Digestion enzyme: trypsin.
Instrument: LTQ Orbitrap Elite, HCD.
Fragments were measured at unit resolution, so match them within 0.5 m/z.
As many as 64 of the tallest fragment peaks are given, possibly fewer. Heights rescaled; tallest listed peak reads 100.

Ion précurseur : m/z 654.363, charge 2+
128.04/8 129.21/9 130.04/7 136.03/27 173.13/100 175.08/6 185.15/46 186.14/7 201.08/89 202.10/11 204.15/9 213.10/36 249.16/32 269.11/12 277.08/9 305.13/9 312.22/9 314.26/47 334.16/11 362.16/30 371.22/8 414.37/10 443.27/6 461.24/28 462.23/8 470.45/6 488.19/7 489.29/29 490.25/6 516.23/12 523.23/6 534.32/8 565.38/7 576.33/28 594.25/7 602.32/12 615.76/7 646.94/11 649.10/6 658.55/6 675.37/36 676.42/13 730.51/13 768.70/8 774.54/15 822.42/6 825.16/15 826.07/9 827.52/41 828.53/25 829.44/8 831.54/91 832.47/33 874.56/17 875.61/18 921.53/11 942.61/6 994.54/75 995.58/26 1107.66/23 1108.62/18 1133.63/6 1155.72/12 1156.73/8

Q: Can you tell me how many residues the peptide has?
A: 13 residues.

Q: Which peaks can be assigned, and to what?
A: 204.15 -> y2; 305.13 -> y3; 362.16 -> y4; 461.24 -> y5; 576.33 -> y6; 675.37 -> y7; 774.54 -> y8; 831.54 -> y9; 994.54 -> y10; 1107.66 -> y11; 201.08 -> b2; 314.26 -> b3; 534.32 -> b5; 129.21 -> y1-H2O; 443.27 -> y5-H2O; 516.23 -> b5-H2O; 173.13 -> a2; 1133.63 -> a12; 136.03 -> immonium Y; 462.23 -> y5+i; 676.42 -> y7+i; 832.47 -> y9+i; 995.58 -> y10+i; 1108.62 -> y11+i

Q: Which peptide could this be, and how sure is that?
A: SILYGVVDVGTGK
Est. probability: 99%

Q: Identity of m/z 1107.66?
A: The signal at m/z 1107.66 is annotated y11: the last 11 residues (LYGVVDVGTGK), charge 1+.

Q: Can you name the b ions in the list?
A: b2, b3 and b5.

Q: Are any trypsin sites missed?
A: No.